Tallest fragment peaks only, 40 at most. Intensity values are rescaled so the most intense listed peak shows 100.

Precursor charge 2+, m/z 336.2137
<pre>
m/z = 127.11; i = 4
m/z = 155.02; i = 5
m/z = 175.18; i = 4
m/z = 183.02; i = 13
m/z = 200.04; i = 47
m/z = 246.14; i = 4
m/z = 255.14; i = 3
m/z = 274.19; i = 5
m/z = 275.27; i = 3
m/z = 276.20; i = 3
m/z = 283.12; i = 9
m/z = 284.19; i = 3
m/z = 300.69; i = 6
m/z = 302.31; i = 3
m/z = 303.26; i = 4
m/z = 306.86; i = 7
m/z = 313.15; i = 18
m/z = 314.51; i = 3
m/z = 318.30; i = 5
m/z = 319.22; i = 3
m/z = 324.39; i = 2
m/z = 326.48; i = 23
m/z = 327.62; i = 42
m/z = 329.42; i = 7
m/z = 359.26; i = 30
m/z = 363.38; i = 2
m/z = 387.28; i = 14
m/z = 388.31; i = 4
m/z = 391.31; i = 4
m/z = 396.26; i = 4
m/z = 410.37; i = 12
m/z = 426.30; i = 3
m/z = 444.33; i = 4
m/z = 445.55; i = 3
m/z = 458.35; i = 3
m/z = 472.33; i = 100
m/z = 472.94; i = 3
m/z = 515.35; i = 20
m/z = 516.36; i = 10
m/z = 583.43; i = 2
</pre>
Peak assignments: 175.18 y1 +R, 246.14 y2 +A, 359.26 y3 +L, 472.33 y4 +L, 300.69 y6++ +GA, 200.04 b3 +AGA, 313.15 b4 +L, 426.30 b5 +L, 583.43 y6-NH3, 183.02 b3-NH3, 327.62 parent-H2O++
Interpretation: AGALLAR
Conf.: strong, 95%
Lower-ranked matches: none in contention
PTMs: none
Molecular formula: C29H54N10O8
Theoretical neutral mass: 670.4126 Da
Share of listed intensity explained: 61%

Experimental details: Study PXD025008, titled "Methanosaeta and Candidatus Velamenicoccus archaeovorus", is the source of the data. Digest: trypsin. Note that the data were acquired on LTQ Orbitrap Velos with CID fragmentation. The fragment scans are low resolution (about ±0.5 m/z).